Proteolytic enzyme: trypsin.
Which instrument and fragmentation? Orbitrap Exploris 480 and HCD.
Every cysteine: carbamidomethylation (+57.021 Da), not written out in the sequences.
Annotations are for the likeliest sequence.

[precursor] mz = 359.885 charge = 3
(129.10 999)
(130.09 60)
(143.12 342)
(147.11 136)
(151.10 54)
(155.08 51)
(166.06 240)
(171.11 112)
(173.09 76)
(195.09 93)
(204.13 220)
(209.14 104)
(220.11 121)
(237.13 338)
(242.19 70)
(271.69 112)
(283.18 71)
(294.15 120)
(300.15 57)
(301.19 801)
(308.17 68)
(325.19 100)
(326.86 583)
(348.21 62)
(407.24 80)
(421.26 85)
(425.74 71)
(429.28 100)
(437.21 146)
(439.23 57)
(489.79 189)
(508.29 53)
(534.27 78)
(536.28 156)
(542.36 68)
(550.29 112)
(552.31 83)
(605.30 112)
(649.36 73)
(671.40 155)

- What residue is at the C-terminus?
  Lysine (K).

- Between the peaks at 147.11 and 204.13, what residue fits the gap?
  The gap comes to 57.02. The residue that fits is glycine (G), residue mass 57.02.

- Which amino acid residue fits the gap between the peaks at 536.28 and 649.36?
  A difference of 113.08 is observed; it matches leucine or isoleucine (L/I), residue mass 113.08.

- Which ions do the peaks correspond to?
  y1-H2O+ = 129.10 | y3+ = 301.19 | y9+++ = 326.86 | int(GI-CO) = 143.12 | b2+ = 237.13 | y2+ = 204.13 | y9++ = 489.79 | b5+ = 536.28 | y6+ = 671.40 | int(HGIE) = 437.21 | y1+ = 147.11 | b3+ = 294.15 | int(GI) = 171.11 | y5++ = 271.69 | a2+ = 209.14 | y4+ = 429.28 | b6++ = 325.19 | int(HG) = 195.09 | y8++ = 421.26 | b4+ = 407.24 | b6+ = 649.36 | y3-H2O+ = 283.18 | int(LK) = 242.19 | y5+ = 542.36 | int(HGI) = 308.17 | y1-NH3+ = 130.09 | int(GIE) = 300.15 | y3++ = 151.10 | int(PG) = 155.08

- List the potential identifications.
  VHGIELKPGK, 99%